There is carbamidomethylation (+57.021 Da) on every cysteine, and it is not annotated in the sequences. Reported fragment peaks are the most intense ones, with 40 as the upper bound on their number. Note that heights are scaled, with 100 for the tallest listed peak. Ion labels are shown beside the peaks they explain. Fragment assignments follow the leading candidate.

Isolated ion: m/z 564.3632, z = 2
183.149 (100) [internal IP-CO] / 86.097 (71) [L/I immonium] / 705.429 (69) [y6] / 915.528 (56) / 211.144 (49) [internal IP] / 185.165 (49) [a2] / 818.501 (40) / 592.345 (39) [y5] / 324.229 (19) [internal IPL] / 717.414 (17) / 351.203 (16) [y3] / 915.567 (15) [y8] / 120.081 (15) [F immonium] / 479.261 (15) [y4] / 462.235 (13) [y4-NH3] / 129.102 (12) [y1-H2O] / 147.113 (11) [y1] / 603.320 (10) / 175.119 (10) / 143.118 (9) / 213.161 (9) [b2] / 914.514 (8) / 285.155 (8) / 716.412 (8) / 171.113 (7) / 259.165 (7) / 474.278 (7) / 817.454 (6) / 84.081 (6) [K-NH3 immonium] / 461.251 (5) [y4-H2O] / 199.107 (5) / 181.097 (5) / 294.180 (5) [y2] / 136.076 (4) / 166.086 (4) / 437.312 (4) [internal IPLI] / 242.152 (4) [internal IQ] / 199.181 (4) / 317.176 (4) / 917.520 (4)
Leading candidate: VIPLIIQGFK (0.99)
PTMs: none
Molecular formula: C56H94N12O12
Calculated mass: 1126.7114 Da
Error: +0.4 ppm
Cleavages seen: 7 of 9
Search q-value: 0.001
Source protein: Selenide, water dikinase 1 (Sephs1, Q8BH69)
Location: 140-149
Species: Mus musculus
Precursor neutral mass: 1126.712 Da
Order not fixed by the main ion series: V1-I2, P3-L4

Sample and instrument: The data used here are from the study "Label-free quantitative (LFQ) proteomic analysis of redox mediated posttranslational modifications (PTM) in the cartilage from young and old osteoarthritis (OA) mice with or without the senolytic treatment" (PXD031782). The material is from Mus musculus. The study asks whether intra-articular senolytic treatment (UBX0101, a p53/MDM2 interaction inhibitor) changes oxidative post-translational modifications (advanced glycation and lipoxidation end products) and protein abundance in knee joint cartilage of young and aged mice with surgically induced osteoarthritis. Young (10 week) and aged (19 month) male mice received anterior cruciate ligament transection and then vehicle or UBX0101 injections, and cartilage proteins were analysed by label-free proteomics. Digested with trypsin. Acquired on Q Exactive HF.